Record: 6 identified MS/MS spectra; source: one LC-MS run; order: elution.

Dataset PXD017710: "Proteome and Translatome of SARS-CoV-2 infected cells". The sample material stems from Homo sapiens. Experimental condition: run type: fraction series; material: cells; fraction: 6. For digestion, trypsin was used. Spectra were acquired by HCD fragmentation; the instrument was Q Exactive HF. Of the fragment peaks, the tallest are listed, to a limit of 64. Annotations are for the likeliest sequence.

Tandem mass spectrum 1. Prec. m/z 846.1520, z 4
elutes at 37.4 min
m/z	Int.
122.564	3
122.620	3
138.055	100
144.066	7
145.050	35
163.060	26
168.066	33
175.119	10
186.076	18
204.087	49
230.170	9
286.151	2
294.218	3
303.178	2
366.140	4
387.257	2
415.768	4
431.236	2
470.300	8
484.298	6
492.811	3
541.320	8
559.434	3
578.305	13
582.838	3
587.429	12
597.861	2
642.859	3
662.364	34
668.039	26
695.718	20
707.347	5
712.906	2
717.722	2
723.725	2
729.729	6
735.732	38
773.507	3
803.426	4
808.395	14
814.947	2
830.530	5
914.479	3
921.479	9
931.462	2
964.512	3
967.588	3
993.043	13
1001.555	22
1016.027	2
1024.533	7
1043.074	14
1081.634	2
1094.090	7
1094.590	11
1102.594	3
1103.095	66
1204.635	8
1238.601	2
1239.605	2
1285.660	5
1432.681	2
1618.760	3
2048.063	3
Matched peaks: y1 +R at 175.119, y2 +Q at 303.178, y3 +Q at 431.236, y4 +F at 578.305, y5 +E at 707.347, y6 +T at 808.395, y7 +I at 921.479, b1 +[TMT6plex]-K[TMT6plex] at 587.429, b1^2 at 294.218, b2 +W at 773.507, b2^2 at 387.257, b3 +G at 830.530, b3^2 at 415.768, b4 +H at 967.588, b4^2 at 484.298, b5 +N at 1081.634, b5^2 at 541.320, b6^2 +I at 597.861, b8^2 +TE at 712.906, y2-NH3 at 286.151, a1 at 559.434, HexNAc fragment at 138.055, HexNAc fragment at 144.066, HexNAc-2H2O at 168.066, HexNAc-H2O at 186.076, HexNAc at 204.087, HexHexNAc at 366.140, Y0^3 at 668.039, Y1^3 at 735.732, Y2^3 at 803.426, Y0^2 at 1001.555, Y1^2 at 1103.095, Y2^2 at 1204.635, Y3^2 at 1285.660, intact tag at 230.170
Suggested sequence: [TMT6plex]-K[TMT6plex]WGHN[Glycan:HexNAc2Hex6]ITEFQQR via the M+1 peak - 0.90
Mods: a TMT 6/10/11-plex tag on the N-terminus, a TMT 6/10/11-plex tag on K1 and an N-glycan of composition HexNAc2Hex6 on N5
Bonds covered: 11 of 11
Order taken from the database: none

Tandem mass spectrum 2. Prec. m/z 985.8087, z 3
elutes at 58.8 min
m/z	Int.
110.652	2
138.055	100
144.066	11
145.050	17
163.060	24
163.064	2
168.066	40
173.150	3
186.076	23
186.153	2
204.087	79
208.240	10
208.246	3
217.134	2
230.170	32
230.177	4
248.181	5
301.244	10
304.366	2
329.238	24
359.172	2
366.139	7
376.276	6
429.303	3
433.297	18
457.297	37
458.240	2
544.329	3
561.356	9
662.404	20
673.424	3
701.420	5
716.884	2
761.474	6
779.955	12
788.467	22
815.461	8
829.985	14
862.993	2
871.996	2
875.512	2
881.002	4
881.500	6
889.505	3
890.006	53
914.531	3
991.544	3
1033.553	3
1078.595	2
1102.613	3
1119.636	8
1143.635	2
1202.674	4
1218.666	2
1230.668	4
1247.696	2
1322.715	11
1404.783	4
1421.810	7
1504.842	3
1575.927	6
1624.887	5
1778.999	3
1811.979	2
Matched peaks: y1 +K[TMT6plex] at 376.276, y2 +G at 433.297, y3 +Q at 561.356, y4 +T at 662.404, y5 +V at 761.474, y6 +N at 875.512, y8 +PF at 1119.636, y9 +Q at 1247.696, b1 +[TMT6plex]-V at 329.238, b2 +Q at 457.297, b4 +PF at 701.420, b5 +N at 815.461, b6 +V at 914.531, b8 +TQ at 1143.635, y3-NH3 at 544.329, y8-NH3 at 1102.613, y9-NH3 at 1230.668, a1 at 301.244, a2 at 429.303, a4 at 673.424, HexNAc fragment at 138.055, HexNAc fragment at 144.066, HexNAc-2H2O at 168.066, HexNAc-H2O at 186.076, HexNAc at 204.087, HexHexNAc at 366.139, Y0^2 at 788.467, Y1^2 at 890.006, Y2^2 at 991.544, Y0 at 1575.927, Y1 at 1778.999, internal PFN at 359.172, internal PFNV at 458.240, intact tag at 230.170
Suggested sequence: [TMT6plex]-VQPFN[Glycan:HexNAc2Hex6]VTQGK[TMT6plex] via the M+1 peak - 0.90
Mods: a TMT 6/10/11-plex tag on the N-terminus, an N-glycan of composition HexNAc2Hex6 on N5 and a TMT 6/10/11-plex tag on K10
Bonds covered: 8 of 9
Order taken from the database: P3-F4

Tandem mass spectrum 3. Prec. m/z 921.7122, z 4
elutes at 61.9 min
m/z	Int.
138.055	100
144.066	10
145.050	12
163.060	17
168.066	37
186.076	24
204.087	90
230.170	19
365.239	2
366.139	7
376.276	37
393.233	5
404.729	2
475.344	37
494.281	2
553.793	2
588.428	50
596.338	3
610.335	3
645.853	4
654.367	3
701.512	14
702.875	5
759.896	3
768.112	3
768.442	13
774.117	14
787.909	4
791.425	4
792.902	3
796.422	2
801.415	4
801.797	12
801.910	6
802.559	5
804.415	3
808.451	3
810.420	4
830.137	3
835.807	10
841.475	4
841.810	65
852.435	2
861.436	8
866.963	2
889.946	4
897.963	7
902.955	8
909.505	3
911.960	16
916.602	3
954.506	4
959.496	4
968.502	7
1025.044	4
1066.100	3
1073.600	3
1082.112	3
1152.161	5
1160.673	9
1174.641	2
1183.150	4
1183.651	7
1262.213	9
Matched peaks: y1 +K[TMT6plex] at 376.276, y2 +V at 475.344, y3 +L at 588.428, y4 +I at 701.512, y5 +T at 802.559, y6 +N at 916.602, b1 +[TMT6plex]-Y at 393.233, b2 +T at 494.281, b5 +GTR at 808.451, b5^2 at 404.729, b8^2 +PSN at 553.793, b9^2 +L at 610.335, b10^2 +A at 645.853, b11^2 +N at 702.875, b12^2 +N at 759.896, b13^2 +T at 810.420, b14^2 +I at 866.963, b5-NH3 at 791.425, b13-H2O^2 at 801.415, b13-NH3^2 at 801.910, a1 at 365.239, HexNAc fragment at 138.055, HexNAc fragment at 144.066, HexNAc-2H2O at 168.066, HexNAc-H2O at 186.076, HexNAc at 204.087, HexHexNAc at 366.139, Y0^3 at 774.117, Y1^3 at 841.810, Y2^3 at 909.505, Y0^2 at 1160.673, Y1^2 at 1262.213, intact tag at 230.170
Suggested sequence: [TMT6plex]-YTGTRPSNLANNTILVK[TMT6plex] with an N-glycan of about 1362 Da, composition not settled, taking the precursor as the M+1 isotope peak - 0.90

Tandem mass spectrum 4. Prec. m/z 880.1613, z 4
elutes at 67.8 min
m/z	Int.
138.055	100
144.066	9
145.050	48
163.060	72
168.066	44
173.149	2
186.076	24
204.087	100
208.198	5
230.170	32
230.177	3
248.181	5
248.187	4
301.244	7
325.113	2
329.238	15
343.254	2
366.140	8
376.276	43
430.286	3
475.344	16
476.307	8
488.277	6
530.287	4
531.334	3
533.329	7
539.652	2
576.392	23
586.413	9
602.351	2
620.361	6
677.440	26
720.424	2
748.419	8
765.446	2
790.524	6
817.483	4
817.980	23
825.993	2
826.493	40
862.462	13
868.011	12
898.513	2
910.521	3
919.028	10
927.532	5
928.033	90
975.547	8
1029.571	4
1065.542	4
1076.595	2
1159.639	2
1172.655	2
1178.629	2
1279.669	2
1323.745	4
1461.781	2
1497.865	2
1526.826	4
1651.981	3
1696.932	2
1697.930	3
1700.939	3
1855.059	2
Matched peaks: y1 +K[TMT6plex] at 376.276, y2 +V at 475.344, y3 +T at 576.392, y4 +T at 677.440, y5 +L at 790.524, y10 at 1323.745, b1 +[TMT6plex]-V at 329.238, b2 +F at 476.307, b3 +G at 533.329, b4 +S at 620.361, b5 +Q at 748.419, b6 +N at 862.462, b7 +L at 975.547, b8 +T at 1076.595, b4-H2O at 602.351, b9-H2O at 1159.639, a1 at 301.244, a5 at 720.424, HexNAc fragment at 138.055, HexNAc fragment at 144.066, HexNAc-2H2O at 168.066, HexNAc-H2O at 186.076, HexNAc at 204.087, HexHexNAc at 366.140, Y0^2 at 826.493, Y1^2 at 928.033, Y2^2 at 1029.571, Y0 at 1651.981, Y1 at 1855.059, intact tag at 230.170
Suggested sequence: [TMT6plex]-VFGSQN[Glycan:HexNAc2Hex9]LTTVK[TMT6plex] via the M+1 peak - 0.90
Mods: a TMT 6/10/11-plex tag on the N-terminus, an N-glycan of composition HexNAc2Hex9 on N6 and a TMT 6/10/11-plex tag on K11
Bonds covered: 10 of 10
Order taken from the database: none

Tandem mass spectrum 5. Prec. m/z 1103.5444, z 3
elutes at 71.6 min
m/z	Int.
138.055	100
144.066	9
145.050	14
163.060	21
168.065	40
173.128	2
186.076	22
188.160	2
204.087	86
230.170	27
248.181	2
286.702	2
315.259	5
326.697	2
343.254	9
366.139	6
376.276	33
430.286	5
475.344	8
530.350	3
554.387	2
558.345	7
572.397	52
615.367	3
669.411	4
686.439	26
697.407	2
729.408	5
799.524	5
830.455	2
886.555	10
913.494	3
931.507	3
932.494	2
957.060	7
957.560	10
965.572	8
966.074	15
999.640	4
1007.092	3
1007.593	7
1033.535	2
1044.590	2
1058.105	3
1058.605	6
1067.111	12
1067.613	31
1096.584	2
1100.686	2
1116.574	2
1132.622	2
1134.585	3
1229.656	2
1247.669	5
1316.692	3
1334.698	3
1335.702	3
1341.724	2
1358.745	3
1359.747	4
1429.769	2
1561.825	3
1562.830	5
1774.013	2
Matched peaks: y1 +K[TMT6plex] at 376.276, y2 +V at 475.344, y3 +P at 572.397, y3^2 at 286.702, y4 +N at 686.439, y5 +I at 799.524, y6 +S at 886.555, y7 +L at 999.640, y8 +T at 1100.686, b1 +[TMT6plex]-L at 343.254, b2 +S at 430.286, b3 +Q at 558.345, b4 +G at 615.367, b5 +N at 729.408, b6 +T at 830.455, b7 +T at 931.507, b8 +L at 1044.590, b11 +SIN at 1358.745, y3-H2O at 554.387, y4-NH3 at 669.411, b7-H2O at 913.494, b11-NH3 at 1341.724, a1 at 315.259, a3 at 530.350, HexNAc fragment at 138.055, HexNAc fragment at 144.066, HexNAc-2H2O at 168.065, HexNAc-H2O at 186.076, HexNAc at 204.087, HexHexNAc at 366.139, Y0^2 at 965.572, Y1^2 at 1067.111, intact tag at 230.170, Y0^2 M+1 at 966.074, b11 M+1 at 1359.747
Suggested sequence: [TMT6plex]-LSQGN[Glycan:HexNAc2Hex6]TTLSINPVK[TMT6plex] - 0.90
Mods: a TMT 6/10/11-plex tag on the N-terminus, an N-glycan of composition HexNAc2Hex6 on N5 and a TMT 6/10/11-plex tag on K14
Bonds covered: 13 of 13
Order taken from the database: none

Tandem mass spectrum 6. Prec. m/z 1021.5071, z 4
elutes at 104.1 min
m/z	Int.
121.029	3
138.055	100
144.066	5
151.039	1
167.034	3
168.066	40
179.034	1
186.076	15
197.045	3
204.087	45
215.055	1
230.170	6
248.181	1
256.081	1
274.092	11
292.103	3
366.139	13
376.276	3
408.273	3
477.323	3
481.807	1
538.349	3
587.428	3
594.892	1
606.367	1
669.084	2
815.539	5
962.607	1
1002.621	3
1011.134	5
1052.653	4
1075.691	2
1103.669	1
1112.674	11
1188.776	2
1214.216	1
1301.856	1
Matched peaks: y1 +K[TMT6plex] at 376.276, y2 +T at 477.323, y3 +E at 606.367, b1 +[TMT6plex]-K[TMT6plex] at 587.428, b3 +LD at 815.539, b3^2 at 408.273, b4 +F at 962.607, b4^2 at 481.807, b5 +I at 1075.691, b5^2 at 538.349, b6 +I at 1188.776, b6^2 at 594.892, b7 +L at 1301.856, HexNAc fragment at 138.055, HexNAc fragment at 144.066, HexNAc-2H2O at 168.066, HexNAc-H2O at 186.076, HexNAc at 204.087, HexHexNAc at 366.139, Y0^2 at 1011.134, Y1^2 at 1112.674, Y2^2 at 1214.216, intact tag at 230.170
Suggested sequence: [TMT6plex]-K[TMT6plex]LDFIILNETK[TMT6plex] plus an N-glycan near 2061 Da; its composition is open, taking the precursor as the M+1 isotope peak - 0.90